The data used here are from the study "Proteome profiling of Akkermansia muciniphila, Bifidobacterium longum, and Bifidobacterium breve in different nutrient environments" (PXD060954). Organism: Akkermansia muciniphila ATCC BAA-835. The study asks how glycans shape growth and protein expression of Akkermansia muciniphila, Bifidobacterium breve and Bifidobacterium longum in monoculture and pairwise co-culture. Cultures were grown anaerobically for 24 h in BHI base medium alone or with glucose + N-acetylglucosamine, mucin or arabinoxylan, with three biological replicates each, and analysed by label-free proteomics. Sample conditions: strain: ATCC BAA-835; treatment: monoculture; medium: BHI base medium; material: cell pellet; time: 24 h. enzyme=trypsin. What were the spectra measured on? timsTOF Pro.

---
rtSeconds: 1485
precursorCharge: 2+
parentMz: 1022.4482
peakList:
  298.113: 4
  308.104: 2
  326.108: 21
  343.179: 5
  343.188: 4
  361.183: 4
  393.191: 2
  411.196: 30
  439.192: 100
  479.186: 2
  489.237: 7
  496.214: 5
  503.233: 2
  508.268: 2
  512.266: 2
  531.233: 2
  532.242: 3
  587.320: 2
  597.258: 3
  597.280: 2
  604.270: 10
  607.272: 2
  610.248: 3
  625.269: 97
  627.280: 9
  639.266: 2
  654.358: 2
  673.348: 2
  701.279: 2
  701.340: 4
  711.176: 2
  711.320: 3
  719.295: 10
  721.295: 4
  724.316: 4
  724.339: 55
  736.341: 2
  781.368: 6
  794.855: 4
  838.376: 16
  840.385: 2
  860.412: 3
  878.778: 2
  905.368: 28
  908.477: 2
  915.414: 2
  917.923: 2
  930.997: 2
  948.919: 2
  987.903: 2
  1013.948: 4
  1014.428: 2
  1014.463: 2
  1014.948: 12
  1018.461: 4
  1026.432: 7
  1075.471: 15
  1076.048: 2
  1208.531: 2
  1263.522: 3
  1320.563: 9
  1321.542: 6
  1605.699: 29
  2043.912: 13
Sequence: GN[Ammonia-loss]GNIWVGGMGIWDDQDAR
Reliability: long shot
Next best: GNGN[Ammonia-loss]IWVGGMGIWDDQDAR - long shot
The fragments leave the site open.
Fragment ions (top candidate):
298.113: a4
308.104: b4-H2O
326.108: b4
343.179: y3-H2O
361.183: y3
411.196: a5
439.192: b5
489.237: y4
597.280: a6
604.270: y5
607.272: b6-H2O
625.269: b6
701.279: y6-H2O
719.295: y6
724.339: b7
781.368: b8
794.855: y14-NH3++
838.376: b9
905.368: y7
1013.948: precursor-NH3++
1018.461: y8
1026.432: b11
1075.471: y9
1263.522: y11
1320.563: y12
1605.699: y14